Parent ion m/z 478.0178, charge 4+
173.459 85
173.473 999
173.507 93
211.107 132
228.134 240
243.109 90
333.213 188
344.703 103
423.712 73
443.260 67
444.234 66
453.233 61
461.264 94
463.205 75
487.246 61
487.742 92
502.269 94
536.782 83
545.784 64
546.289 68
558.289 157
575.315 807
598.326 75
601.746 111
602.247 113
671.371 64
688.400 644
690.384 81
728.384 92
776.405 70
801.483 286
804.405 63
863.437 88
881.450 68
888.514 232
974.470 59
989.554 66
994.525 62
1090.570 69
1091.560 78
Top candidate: VQLLHSQNTSLINQK[+58.0055]K
Posterior probability: 0.70
Other candidates: VQLLHSQNTSLINQKK[+58.0055] - 0.05
Too few site-determining ions to place the modification firmly.
Observed mass: 1908.042 Da
Matched peaks (best match):
ion	m/z
y4	575.315
y5	688.400
y6	801.483
b2	228.134
y7	888.514
y2	333.213
y4-NH3	558.289
b2-NH3	211.107
y5(2+)	344.703
b9-H2O(2+)	502.269
y12(2+)	728.384
int(QN)	243.109
y13-NH3(2+)	776.405
b10-H2O	1090.570
b10-H2O(2+) iso1	546.289
y3-H2O	443.260
y8	989.554
y5-NH3	671.371
b10-H2O(2+)	545.784

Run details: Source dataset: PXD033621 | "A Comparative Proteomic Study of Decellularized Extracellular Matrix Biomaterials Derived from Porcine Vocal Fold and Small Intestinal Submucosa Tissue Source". The sample derives from Sus scrofa. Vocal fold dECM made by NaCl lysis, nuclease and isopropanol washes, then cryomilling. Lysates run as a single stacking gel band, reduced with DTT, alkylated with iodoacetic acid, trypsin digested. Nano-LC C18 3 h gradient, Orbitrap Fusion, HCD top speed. Recorded for this sample: material: vocal fold; treatment: native (not decellularized). Protease for the digest: trypsin. Measurements were performed with Orbitrap Fusion as the instrument.